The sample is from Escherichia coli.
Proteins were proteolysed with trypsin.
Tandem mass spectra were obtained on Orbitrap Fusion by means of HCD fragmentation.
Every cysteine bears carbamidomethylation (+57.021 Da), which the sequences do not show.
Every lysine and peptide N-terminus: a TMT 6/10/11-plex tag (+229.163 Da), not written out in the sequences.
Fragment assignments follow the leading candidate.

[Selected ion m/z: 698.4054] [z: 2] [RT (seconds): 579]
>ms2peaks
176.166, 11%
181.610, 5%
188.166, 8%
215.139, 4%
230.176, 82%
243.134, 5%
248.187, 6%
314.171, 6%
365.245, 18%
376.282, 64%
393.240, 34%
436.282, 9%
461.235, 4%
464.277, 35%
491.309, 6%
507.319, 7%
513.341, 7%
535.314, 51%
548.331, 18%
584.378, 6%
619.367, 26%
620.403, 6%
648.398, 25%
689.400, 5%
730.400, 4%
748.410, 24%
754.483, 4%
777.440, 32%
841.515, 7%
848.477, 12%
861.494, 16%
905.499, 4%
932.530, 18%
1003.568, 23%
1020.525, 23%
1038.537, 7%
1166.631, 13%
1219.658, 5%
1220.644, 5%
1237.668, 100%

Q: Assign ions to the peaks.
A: 376.28: y1, 535.31: b3, 464.28: b2, 393.24: b1, 777.44: b5, 619.37: y4, 648.40: b4, 748.41: y5, 1003.57: y8, 1020.53: b8, 932.53: y7, 548.33: y3, 365.25: a1, 861.49: y6, 848.48: b6, 436.28: a2, 507.32: a3, 491.31: y2, 620.40: a4, 689.40: prec-18^2, 243.13: IE internal, 730.40: y5-18, 905.50: b7, 215.14: IE-28 internal

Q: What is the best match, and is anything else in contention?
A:
1. YAAIEAGDK: confident